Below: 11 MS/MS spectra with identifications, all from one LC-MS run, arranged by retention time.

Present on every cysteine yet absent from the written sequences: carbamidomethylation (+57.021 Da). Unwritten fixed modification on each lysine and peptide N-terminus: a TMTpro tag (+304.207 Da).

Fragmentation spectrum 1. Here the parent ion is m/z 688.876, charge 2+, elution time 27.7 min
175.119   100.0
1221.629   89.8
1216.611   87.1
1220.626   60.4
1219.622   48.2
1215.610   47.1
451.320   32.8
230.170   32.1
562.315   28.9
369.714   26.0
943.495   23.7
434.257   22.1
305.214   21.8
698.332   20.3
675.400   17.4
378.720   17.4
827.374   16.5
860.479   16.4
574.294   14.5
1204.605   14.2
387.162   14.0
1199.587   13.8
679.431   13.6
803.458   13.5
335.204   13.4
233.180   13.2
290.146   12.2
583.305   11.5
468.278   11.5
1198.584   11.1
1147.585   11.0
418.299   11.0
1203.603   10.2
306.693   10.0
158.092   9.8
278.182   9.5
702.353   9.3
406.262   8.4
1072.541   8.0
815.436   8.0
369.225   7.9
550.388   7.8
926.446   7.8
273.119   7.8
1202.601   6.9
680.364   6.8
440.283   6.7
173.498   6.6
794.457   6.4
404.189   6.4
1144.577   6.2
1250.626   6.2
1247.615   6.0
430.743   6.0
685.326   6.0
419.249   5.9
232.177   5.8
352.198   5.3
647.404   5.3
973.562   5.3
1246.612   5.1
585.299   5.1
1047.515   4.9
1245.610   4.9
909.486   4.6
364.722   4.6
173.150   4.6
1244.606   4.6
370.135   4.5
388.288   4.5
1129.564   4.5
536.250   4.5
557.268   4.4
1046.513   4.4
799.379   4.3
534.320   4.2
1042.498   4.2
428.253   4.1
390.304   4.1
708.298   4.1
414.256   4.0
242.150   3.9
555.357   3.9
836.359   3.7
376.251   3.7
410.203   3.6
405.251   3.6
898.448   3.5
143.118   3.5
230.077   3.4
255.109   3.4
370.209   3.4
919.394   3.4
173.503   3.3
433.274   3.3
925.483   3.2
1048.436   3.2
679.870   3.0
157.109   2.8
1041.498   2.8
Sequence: EQLQGLNDR (prob. 99%)
Mods: only the fixed ones
Bond coverage: 8 of 8
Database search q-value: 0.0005
Annotated peaks: y1-H2O at 157.109, y1-NH3 at 158.092, y1 at 175.119, y2-NH3 at 273.119, y2 at 290.146, cleaved tag at 305.214, internal QLQ at 370.209, y3-NH3 at 387.162, y3 at 404.189, a1 at 406.262, b1 at 434.257, a2 at 534.320, y5-NH3 at 557.268, b2 at 562.315, y5 at 574.294, a3 at 647.404, b3 at 675.400, p-H2O²⁺ at 679.870, p-NH3²⁺ at 680.364, y6-NH3 at 685.326, y6 at 702.353, b4 at 803.458, y7 at 815.436, b5 at 860.479, y8-H2O at 925.483, y8 at 943.495, b6 at 973.562

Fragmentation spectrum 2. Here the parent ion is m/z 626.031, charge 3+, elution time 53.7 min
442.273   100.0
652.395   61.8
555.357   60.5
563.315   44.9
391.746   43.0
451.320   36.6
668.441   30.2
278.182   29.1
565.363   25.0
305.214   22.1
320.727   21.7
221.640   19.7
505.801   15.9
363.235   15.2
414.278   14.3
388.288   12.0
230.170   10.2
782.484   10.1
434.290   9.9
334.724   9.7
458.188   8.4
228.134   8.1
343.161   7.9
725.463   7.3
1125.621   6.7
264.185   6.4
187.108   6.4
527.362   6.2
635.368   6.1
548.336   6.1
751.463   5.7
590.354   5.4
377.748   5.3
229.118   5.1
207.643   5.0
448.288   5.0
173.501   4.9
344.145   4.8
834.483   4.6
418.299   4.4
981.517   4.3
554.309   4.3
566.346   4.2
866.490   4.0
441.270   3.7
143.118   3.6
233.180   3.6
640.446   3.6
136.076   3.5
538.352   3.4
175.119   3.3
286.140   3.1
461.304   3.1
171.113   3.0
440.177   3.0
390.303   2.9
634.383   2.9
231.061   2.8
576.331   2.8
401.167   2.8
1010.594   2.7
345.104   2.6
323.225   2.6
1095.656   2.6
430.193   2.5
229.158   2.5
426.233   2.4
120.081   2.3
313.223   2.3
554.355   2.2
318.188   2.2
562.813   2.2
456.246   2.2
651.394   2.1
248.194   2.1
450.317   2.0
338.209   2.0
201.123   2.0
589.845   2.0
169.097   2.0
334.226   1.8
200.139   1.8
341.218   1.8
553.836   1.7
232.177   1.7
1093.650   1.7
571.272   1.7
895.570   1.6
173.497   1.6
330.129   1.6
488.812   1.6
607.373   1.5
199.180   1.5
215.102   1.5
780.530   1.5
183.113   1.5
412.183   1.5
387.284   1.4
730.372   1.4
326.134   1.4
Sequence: HLIGGLDDVSNK (prob. 99%)
Mods: only the fixed ones
Bond coverage: 11 of 11
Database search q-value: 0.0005
Annotated peaks: internal IG-CO at 143.118, internal VS-H2O at 169.097, internal IG at 171.113, internal VS at 187.108, internal LD-CO at 201.123, internal DV at 215.102, b1²⁺ at 221.640, internal IGG at 228.134, internal LD at 229.118, internal DD at 231.061, b2²⁺ at 278.182, internal GLD at 286.140, cleaved tag at 305.214, y3-NH3²⁺ at 318.188, internal DDV at 330.129, b3²⁺ at 334.724, internal LIGG at 341.218, internal GGLD at 343.161, internal LDD at 344.145, b4²⁺ at 363.235, b5²⁺ at 391.746, internal GLDD at 401.167, a1 at 414.278, y1-NH3 at 434.290, b1 at 442.273, b6²⁺ at 448.288, y1 at 451.320, b7²⁺ at 505.801, a2 at 527.362, y2-NH3 at 548.336, b8-H2O²⁺ at 554.309, b2 at 555.357, b8²⁺ at 563.315, y2 at 565.363, y3-H2O at 634.383, y3-NH3 at 635.368, a3 at 640.446, y3 at 652.395, b3 at 668.441, b4 at 725.463, y4 at 751.463, b5 at 782.484, y5 at 866.490, b6 at 895.570, y6 at 981.517, b7 at 1010.594, b8 at 1125.621

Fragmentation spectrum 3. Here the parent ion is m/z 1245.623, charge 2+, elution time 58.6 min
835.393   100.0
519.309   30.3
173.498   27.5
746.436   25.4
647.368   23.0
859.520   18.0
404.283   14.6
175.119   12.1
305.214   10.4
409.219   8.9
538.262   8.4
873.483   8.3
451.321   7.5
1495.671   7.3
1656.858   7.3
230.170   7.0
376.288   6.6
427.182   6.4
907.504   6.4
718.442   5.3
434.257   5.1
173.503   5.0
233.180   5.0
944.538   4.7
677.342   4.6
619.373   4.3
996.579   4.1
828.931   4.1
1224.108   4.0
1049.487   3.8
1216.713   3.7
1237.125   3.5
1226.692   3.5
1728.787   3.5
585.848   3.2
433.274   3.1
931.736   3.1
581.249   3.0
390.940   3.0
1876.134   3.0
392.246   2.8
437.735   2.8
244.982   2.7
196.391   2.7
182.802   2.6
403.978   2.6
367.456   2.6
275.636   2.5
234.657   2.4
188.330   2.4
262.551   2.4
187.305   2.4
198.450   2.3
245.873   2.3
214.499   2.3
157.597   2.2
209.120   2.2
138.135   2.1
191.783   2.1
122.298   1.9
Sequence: VDQVLHTQTDVDPAEEYAR (prob. 99%)
Mods: only the fixed ones
Bond coverage: 11 of 18
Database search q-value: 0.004
Annotated peaks: y1 at 175.119, cleaved tag at 305.214, a1 at 376.288, b1 at 404.283, y3 at 409.219, internal DVDP at 427.182, b2 at 519.309, y4 at 538.262, a3 at 619.373, b3 at 647.368, a4 at 718.442, b4 at 746.436, y7 at 835.393, b5 at 859.520, b6 at 996.579, y9 at 1049.487

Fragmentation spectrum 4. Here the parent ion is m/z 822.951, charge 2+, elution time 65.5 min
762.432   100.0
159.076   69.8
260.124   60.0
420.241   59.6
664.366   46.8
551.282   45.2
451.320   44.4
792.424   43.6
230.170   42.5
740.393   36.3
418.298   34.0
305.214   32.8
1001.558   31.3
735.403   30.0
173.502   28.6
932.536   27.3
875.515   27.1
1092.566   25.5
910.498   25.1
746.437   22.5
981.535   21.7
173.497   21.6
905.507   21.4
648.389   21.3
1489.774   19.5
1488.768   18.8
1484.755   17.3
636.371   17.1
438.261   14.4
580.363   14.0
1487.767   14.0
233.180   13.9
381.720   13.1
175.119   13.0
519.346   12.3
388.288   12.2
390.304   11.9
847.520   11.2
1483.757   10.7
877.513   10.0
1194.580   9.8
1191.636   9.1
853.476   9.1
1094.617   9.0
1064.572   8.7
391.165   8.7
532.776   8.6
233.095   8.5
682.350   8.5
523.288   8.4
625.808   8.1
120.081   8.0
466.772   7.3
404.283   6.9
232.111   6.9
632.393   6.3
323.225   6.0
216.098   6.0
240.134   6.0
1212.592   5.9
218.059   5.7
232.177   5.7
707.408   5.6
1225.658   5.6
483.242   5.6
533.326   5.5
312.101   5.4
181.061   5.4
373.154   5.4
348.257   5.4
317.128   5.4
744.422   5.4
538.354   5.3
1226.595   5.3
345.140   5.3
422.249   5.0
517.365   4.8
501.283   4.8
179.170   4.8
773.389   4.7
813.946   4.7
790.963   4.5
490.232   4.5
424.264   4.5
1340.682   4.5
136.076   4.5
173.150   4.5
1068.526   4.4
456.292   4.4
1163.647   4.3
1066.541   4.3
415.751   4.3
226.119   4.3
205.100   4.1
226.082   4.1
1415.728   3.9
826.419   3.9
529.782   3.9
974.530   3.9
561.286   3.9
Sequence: DMLAGICEK (prob. 99%)
Mods: only the fixed ones
Bond coverage: 8 of 8
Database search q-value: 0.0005
Annotated peaks: cleaved tag at 305.214, b1 at 420.241, y1 at 451.320, a2 at 523.288, b2 at 551.282, y2 at 580.363, a3 at 636.371, b3 at 664.366, a4 at 707.408, b4 at 735.403, y3 at 740.393, b5 at 792.424, p-H2O²⁺ at 813.946, y4 at 853.476, a6 at 877.513, b6 at 905.507, y5 at 910.498, y6 at 981.535, y7 at 1094.617, b8 at 1194.580, y8 at 1225.658

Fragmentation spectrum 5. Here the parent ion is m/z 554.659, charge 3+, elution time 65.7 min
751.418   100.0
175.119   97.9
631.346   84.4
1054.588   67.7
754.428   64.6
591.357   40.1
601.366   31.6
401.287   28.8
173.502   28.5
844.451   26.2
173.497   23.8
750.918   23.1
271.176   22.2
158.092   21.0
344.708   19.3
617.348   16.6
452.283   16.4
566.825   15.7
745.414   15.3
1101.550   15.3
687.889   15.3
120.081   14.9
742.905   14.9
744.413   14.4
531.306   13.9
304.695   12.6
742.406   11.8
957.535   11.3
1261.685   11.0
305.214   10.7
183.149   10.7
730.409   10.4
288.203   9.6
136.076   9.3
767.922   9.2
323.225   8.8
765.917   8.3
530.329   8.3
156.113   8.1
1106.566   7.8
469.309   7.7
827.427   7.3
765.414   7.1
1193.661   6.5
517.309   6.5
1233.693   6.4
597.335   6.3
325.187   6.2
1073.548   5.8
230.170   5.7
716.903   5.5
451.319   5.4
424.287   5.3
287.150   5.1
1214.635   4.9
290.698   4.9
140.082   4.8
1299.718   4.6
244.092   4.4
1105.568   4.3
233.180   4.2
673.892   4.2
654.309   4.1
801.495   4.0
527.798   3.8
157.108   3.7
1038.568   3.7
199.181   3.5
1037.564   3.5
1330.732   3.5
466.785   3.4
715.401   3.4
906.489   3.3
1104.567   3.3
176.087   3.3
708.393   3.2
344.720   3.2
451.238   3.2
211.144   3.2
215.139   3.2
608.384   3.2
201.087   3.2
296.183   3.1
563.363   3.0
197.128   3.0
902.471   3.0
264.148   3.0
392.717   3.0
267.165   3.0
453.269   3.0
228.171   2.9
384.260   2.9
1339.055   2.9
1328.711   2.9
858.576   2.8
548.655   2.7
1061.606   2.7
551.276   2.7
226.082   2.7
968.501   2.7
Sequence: FRPLNEAEILR (prob. 99%)
Mods: only the fixed ones
Bond coverage: 10 of 10
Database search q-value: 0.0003
Annotated peaks: Imm-F at 120.081, y1-H2O at 157.108, y1-NH3 at 158.092, y1 at 175.119, internal PL-CO at 183.149, internal EA at 201.087, internal PL at 211.144, internal NE-H2O at 226.082, internal NE at 244.092, y2-NH3 at 271.176, y2 at 288.203, b2-NH3²⁺ at 296.183, b2²⁺ at 304.695, cleaved tag at 305.214, internal PLN at 325.187, b3-NH3²⁺ at 344.708, y3-NH3 at 384.260, y3 at 401.287, a1 at 424.287, b1 at 452.283, b5²⁺ at 466.785, y9²⁺ at 527.798, y4 at 530.329, b6²⁺ at 531.306, p-H2O³⁺ at 548.655, b7²⁺ at 566.825, b2-NH3 at 591.357, y10-NH3²⁺ at 597.335, y5 at 601.366, b2 at 608.384, b8²⁺ at 631.346, internal PLNEAE at 654.309, b9²⁺ at 687.889, y6 at 730.409, b4-NH3 at 801.495, y7-NH3 at 827.427, y7 at 844.451, y8 at 957.535, y9-NH3 at 1037.564, y9-NH3 M+1 at 1038.568, y9 at 1054.588, b6 at 1061.606, y10-NH3 at 1193.661, a8 at 1233.693, b8 at 1261.685

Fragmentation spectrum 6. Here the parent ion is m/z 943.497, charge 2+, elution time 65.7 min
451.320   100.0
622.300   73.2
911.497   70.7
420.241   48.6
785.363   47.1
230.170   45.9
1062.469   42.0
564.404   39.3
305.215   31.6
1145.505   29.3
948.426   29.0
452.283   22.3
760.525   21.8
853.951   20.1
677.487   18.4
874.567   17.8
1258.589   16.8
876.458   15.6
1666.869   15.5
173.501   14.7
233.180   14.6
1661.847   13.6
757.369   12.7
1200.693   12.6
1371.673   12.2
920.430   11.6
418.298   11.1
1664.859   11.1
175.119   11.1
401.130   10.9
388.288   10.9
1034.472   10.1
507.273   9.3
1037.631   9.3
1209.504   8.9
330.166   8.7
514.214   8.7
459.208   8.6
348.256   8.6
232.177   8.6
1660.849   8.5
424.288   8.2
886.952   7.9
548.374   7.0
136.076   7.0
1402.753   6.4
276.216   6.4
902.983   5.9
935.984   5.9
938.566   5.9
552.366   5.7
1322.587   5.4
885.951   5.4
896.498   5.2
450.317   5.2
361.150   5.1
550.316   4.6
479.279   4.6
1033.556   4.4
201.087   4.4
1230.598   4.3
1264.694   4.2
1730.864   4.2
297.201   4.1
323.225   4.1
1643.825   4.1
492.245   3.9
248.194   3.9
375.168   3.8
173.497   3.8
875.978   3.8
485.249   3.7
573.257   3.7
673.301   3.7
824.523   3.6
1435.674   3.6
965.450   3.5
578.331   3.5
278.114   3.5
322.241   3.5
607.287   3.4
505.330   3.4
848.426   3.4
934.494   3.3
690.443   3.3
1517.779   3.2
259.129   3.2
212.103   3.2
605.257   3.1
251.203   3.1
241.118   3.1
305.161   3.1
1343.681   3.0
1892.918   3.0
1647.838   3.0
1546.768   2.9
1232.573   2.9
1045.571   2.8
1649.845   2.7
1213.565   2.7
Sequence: DSDYYNM(+15.99)LLK (prob. 99%)
Mods: oxidation on M7
Bond coverage: 9 of 9
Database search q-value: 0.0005
Annotated peaks: Imm-Y at 136.076, cleaved tag at 305.215, internal NM(+15.99)L at 375.168, b1 at 420.241, y1 at 451.320, a2 at 479.279, b2 at 507.273, y2 at 564.404, b3 at 622.300, y3 at 677.487, a4 at 757.369, y4-CH4SO at 760.525, b4 at 785.363, y4 at 824.523, y5-CH4SO at 874.567, p-CH4SO²⁺ at 911.497, a5 at 920.430, p-H2O²⁺ at 934.494, y5 at 938.566, b5 at 948.426, a6 at 1034.472, y6-CH4SO at 1037.631, b6 at 1062.469, b7-CH4SO at 1145.505, y7-CH4SO at 1200.693, b7 at 1209.504, b8-CH4SO at 1258.589, y7 at 1264.694, b8 at 1322.587, b9-CH4SO at 1371.673, y9-CH4SO at 1402.753, b9 at 1435.674

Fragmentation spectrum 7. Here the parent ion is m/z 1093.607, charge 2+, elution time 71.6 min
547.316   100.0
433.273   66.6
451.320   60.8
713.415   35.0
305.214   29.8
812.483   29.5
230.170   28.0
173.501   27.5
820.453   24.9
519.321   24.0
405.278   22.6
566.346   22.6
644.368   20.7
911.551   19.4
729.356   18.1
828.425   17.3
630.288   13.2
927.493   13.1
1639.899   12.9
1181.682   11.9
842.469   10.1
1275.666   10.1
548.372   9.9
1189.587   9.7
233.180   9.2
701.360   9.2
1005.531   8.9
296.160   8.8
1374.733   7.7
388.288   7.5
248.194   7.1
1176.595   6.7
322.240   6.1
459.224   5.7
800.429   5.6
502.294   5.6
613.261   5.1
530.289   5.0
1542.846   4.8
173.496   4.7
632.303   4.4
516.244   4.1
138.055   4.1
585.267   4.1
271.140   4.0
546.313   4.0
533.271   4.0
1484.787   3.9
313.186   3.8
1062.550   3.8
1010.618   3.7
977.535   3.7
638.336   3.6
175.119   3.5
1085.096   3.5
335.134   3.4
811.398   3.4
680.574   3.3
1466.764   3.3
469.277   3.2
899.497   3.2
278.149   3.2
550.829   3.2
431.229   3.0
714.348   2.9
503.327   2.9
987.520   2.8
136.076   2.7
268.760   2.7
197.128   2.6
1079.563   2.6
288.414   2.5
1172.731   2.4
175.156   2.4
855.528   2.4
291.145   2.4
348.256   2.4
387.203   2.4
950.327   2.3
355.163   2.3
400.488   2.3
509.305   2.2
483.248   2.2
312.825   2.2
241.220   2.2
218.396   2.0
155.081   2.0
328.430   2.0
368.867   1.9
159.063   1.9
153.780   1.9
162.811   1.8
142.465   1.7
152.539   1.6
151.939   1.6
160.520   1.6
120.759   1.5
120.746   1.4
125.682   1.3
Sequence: QNPPTYGNVVVFDK (prob. 99%)
Mods: only the fixed ones
Bond coverage: 12 of 13
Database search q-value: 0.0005
Annotated peaks: Imm-Y at 136.076, internal GNV at 271.140, internal PPT-H2O at 278.149, internal PPT at 296.160, cleaved tag at 305.214, internal NVV at 313.186, internal YGN at 335.134, a1 at 405.278, b1 at 433.273, y1 at 451.320, internal PPTY at 459.224, internal PPTYG at 516.244, a2 at 519.321, b2-NH3 at 530.289, b2 at 547.316, y2 at 566.346, internal PPTYGN at 630.288, internal PTYGNV at 632.303, b3 at 644.368, y3 at 713.415, y4 at 812.483, y12²⁺ at 820.453, b5 at 842.469, y5 at 911.551, a6 at 977.535, b6-H2O at 987.520, b6 at 1005.531, y6 at 1010.618, b7 at 1062.550, p-NH3²⁺ at 1085.096, b8 at 1176.595, y8 at 1181.682, b9 at 1275.666, b10 at 1374.733, y11 at 1542.846, y12 at 1639.899

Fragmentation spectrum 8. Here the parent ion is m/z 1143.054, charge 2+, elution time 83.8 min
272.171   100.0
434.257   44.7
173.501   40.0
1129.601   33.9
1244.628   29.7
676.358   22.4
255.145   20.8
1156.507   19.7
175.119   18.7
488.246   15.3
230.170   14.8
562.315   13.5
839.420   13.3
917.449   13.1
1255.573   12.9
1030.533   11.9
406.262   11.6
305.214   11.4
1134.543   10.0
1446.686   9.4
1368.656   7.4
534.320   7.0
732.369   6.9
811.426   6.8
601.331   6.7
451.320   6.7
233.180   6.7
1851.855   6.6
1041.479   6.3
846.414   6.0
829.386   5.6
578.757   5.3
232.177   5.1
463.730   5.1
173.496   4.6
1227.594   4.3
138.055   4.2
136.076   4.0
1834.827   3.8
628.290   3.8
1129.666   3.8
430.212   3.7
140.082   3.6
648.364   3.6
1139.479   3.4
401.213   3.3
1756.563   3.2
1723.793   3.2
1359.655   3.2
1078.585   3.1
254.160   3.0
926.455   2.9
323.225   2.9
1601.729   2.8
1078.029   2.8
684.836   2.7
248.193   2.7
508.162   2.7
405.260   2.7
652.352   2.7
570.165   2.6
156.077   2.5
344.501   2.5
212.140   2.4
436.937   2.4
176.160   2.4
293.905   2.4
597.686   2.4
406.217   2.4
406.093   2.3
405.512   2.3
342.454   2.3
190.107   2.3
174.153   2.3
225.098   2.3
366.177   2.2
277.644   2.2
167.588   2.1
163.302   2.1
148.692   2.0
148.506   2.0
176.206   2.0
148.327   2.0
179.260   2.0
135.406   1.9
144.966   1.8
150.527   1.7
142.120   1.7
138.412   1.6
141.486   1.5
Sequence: EQNYSDDVLANMISEPR (prob. 99%)
Mods: only the fixed ones
Bond coverage: 16 of 16
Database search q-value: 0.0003
Annotated peaks: Imm-Y at 136.076, y1 at 175.119, y2-H2O at 254.160, y2-NH3 at 255.145, y2 at 272.171, cleaved tag at 305.214, y3 at 401.213, a1 at 406.262, internal LANM at 430.212, b1 at 434.257, y4 at 488.246, a2 at 534.320, b2 at 562.315, y5 at 601.331, a3 at 648.364, b3 at 676.358, y6 at 732.369, a4 at 811.426, y7-NH3 at 829.386, b4 at 839.420, y7 at 846.414, y8 at 917.449, b5 at 926.455, y9 at 1030.533, b6 at 1041.479, y10 at 1129.601, p-NH3²⁺ at 1134.543, b7-NH3 at 1139.479, b7 at 1156.507, y11-NH3 at 1227.594, y11 at 1244.628, b8 at 1255.573, y12 at 1359.655, b9 at 1368.656, y13 at 1446.686, y15 at 1723.793, y16-NH3 at 1834.827, y16 at 1851.855

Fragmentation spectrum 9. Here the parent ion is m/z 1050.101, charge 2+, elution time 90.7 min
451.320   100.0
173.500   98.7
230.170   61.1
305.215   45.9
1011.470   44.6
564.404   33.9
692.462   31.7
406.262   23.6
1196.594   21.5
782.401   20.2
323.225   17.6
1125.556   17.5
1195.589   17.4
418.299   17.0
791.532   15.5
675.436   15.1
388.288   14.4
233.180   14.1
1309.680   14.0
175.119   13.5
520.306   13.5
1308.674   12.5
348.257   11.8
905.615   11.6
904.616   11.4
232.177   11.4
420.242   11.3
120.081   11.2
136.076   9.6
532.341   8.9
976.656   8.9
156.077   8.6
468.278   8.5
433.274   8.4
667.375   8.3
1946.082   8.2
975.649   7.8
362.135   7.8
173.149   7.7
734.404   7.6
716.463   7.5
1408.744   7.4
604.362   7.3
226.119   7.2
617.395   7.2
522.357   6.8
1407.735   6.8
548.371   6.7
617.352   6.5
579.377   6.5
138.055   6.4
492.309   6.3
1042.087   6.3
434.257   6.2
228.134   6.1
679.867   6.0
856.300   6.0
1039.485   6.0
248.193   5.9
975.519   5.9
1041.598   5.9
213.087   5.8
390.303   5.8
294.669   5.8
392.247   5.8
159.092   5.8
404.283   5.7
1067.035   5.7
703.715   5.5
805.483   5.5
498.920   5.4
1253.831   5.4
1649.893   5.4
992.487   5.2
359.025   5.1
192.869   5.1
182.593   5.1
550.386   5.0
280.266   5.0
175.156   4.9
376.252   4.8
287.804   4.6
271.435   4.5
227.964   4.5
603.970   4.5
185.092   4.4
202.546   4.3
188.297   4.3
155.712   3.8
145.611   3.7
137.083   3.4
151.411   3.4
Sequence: TNFDNDIALVQLK (prob. 99%)
Mods: only the fixed ones
Bond coverage: 11 of 12
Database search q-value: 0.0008
Annotated peaks: Imm-F at 120.081, cleaved tag at 305.215, b1 at 406.262, y1 at 451.320, a2 at 492.309, b2 at 520.306, y2 at 564.404, b3 at 667.375, y3-NH3 at 675.436, y3 at 692.462, b4 at 782.401, y4 at 791.532, y5 at 904.616, y5 M+1 at 905.615, y6 at 975.649, y6 M+1 at 976.656, b6 at 1011.470, p-NH3²⁺ at 1041.598, b8 at 1195.589, b8 M+1 at 1196.594, b9 at 1308.674, b9 M+1 at 1309.680, b10 at 1407.735, b10 M+1 at 1408.744

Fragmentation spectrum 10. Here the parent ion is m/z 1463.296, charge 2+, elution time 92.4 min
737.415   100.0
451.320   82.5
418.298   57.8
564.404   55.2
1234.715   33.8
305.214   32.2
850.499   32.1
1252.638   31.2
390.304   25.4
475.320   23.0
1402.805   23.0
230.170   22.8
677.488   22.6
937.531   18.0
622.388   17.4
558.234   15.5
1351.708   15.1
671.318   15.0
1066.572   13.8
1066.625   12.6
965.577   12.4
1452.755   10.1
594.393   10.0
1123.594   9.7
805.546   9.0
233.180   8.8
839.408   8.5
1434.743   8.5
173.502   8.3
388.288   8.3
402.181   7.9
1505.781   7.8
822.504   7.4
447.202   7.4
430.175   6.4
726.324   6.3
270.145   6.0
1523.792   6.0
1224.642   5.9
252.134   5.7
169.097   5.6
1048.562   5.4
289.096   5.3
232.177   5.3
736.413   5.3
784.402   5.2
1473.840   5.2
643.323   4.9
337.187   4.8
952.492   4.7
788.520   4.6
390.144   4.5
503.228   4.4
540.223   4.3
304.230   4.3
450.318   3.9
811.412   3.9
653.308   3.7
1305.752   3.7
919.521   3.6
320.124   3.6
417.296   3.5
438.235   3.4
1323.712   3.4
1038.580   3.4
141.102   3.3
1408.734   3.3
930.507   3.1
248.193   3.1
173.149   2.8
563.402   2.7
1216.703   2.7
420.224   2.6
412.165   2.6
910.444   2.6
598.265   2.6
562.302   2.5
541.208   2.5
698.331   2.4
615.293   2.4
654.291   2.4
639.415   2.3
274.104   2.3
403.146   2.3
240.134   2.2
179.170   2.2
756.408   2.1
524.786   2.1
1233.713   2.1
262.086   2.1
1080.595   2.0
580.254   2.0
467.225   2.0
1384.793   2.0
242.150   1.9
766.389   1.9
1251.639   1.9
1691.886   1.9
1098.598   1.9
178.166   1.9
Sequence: LGFDISEGEVTAPAPATCQILK (prob. 99%)
Mods: only the fixed ones
Bond coverage: 20 of 21
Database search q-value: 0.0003
Annotated peaks: internal AP-CO at 141.102, internal AP at 169.097, internal APA at 240.134, internal QI at 242.150, internal TAP-H2O at 252.134, internal TC at 262.086, internal TAP at 270.145, internal SEG at 274.104, internal CQ at 289.096, cleaved tag at 305.214, internal GFD at 320.124, internal APAP at 337.187, internal TCQ at 390.144, a1 at 390.304, internal CQI at 402.181, internal SEGE at 403.146, b1 at 418.298, internal PATC at 430.175, internal PAPAT at 438.235, y1 at 451.320, b2 at 475.320, internal TCQI at 503.228, internal PATCQ at 558.234, y2 at 564.404, a3 at 594.393, internal PAPATC at 598.265, b3 at 622.388, internal PATCQI at 671.318, y3 at 677.488, b4 at 737.415, y4-NH3 at 788.520, y4 at 805.546, a5 at 822.504, b5 at 850.499, b6-H2O at 919.521, y15²⁺ at 930.507, b6 at 937.531, y5 at 965.577, a7 at 1038.580, b7-H2O at 1048.562, b7 at 1066.572, y6 at 1066.625, b8 at 1123.594, y8-H2O at 1216.703, a9 at 1224.642, y8 at 1234.715, b9 at 1252.638, y9 at 1305.752, a10 at 1323.712, b10 at 1351.708, y10-H2O at 1384.793, y10 at 1402.805, b11-H2O at 1434.743, b11 at 1452.755, y11 at 1473.840, b12-H2O at 1505.781, b12 at 1523.792, b14 at 1691.886

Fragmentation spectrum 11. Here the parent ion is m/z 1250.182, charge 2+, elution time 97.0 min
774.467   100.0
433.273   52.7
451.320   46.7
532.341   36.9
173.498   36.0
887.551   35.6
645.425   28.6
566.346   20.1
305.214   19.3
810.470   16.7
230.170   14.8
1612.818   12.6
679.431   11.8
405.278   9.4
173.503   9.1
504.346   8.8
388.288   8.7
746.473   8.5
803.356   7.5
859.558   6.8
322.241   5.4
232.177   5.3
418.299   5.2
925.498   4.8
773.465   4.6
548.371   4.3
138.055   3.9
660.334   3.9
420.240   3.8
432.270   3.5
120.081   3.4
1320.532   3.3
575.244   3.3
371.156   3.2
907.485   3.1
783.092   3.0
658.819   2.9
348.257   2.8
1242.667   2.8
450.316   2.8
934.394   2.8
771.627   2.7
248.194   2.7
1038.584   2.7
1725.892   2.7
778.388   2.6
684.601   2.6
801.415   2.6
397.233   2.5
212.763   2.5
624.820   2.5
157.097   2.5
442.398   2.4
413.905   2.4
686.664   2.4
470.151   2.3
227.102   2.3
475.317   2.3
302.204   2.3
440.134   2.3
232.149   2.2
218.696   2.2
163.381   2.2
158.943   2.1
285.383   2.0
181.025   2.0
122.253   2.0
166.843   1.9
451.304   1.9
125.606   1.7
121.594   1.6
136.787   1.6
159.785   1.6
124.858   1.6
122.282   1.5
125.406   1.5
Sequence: QVLEIPSGEGFLDMIDK (prob. 99%)
Mods: only the fixed ones
Bond coverage: 12 of 16
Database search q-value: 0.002
Annotated peaks: Imm-F at 120.081, cleaved tag at 305.214, internal PSGE at 371.156, a1 at 405.278, b1 at 433.273, y1 at 451.320, a2 at 504.346, b2 at 532.341, y2 at 566.346, internal PSGEGF at 575.244, b3 at 645.425, y3 at 679.431, a4 at 746.473, b4 at 774.467, y4 at 810.470, a5 at 859.558, b5 at 887.551, y5-H2O at 907.485, y5 at 925.498, y6 at 1038.584, y8 at 1242.667, y12 at 1612.818, y13 at 1725.892

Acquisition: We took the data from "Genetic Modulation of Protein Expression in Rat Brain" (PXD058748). The sample was prepared from Rattus norvegicus. Experimental condition: material: whole brain. Protease for the digest: trypsin. Setup: Orbitrap Fusion, HCD.